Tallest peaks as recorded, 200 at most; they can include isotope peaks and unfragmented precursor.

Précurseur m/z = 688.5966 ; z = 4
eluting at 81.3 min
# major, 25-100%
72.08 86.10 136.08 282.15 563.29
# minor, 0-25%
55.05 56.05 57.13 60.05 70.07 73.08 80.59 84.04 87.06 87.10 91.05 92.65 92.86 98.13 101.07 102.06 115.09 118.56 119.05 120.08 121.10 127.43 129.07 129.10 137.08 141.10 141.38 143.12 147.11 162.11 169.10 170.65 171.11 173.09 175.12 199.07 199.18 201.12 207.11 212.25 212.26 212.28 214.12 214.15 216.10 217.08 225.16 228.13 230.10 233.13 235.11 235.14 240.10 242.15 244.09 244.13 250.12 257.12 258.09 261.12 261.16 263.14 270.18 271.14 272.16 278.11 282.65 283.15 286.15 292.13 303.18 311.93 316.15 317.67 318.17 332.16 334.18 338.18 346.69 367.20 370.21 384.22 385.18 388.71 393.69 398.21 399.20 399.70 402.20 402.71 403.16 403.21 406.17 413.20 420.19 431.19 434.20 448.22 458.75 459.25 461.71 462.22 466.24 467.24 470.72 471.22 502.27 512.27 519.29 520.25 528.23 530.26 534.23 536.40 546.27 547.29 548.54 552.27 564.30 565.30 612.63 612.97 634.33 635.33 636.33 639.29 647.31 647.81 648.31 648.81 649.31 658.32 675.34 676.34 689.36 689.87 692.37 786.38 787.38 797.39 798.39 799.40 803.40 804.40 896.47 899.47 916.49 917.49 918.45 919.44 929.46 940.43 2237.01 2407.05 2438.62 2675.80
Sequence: LGVNYQQLPC[+57.0215]NRPVSEVYAPYQR 99%
PTMs: carbamidomethylation on C10 | Formula: C122H187N35O36S | Calculated monoisotopic mass: 2750.3599 Da | Mass error: -0.9 ppm | Bond coverage: 14 of 22 | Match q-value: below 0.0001 | Taxon: Cryptococcus neoformans | Measured neutral mass: 2750.357 Da
Marked peaks:
175.12 y1+
303.18 y2+
466.24 y3+
563.29 y4+
282.15 y4++
634.33 y5+
317.67 y5++
797.39 y6+
399.20 y6++
896.47 y7+
918.45 y15++
612.63 y15+++
171.11 b2+
270.18 b3+
384.22 b4+
547.29 b5+
675.34 b6+
803.40 b7+
916.49 b8+
286.15 y2-NH3+
546.27 y4-NH3+
367.20 b4-NH3+
530.26 b5-NH3+
658.32 b6-NH3+
786.38 b7-NH3+
899.47 b8-NH3+
143.12 a2+
519.29 a5+
141.10 internal AP-CO
169.10 internal AP
199.07 internal SE-H2O
207.11 internal YA-CO
214.12 internal VN
214.15 internal QL-CO
217.08 internal SE
230.10 internal PC[+57.0215]-CO
233.13 internal PY-CO
235.11 internal YA
235.14 internal VY-CO
242.15 internal QL
250.12 internal NY-CO
257.12 internal QQ
258.09 internal PC[+57.0215]
261.12 internal PY
263.14 internal VY
271.14 internal GVN
278.11 internal NY
292.13 internal YQ
316.15 internal VSE
332.16 internal YAP
334.18 internal VYA
370.21 internal QQL
406.17 internal NYQ
413.20 internal PVSE
420.19 internal YQQ
434.20 internal GVNY
512.27 internal PVSEV
528.23 internal PC[+57.0215]NR
534.23 internal NYQQ
60.05 immonium S
70.07 immonium P
72.08 immonium V
84.04 immonium E-H2O
86.10 immonium L/I
87.06 immonium N
101.07 immonium Q
102.06 immonium E
136.08 immonium Y
73.08 immonium V iso1
87.10 immonium L/I iso1
137.08 immonium Y iso1
282.65 y4++ iso1
283.15 y4++ iso2
318.17 y5++ iso1
399.70 y6++ iso1
467.24 y3+ iso1
564.30 y4+ iso1
565.30 y4+ iso2
635.33 y5+ iso1
636.33 y5+ iso2
676.34 b6+ iso1
787.38 b7-NH3+ iso1
798.39 y6+ iso1
799.40 y6+ iso2
804.40 b7+ iso1
917.49 b8+ iso1

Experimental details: The biological material was derived from Cryptococcus neoformans VNI. Cells were broken by bead beating in lysis buffer and the cytoplasmic extract was cleaned on a concentrator gel. Proteins were reduced, alkylated and digested in-gel with trypsin. Label-free nanoLC-MS/MS was run on an EASY-nLC1000 with a Q Exactive HF. Recorded for this sample: strain: clinical isolate 2807 (VNI); material: cytoplasmic protein extract of yeast cells; medium: minimal medium. Protein cleavage by trypsin. Source instrument: Q Exactive HF.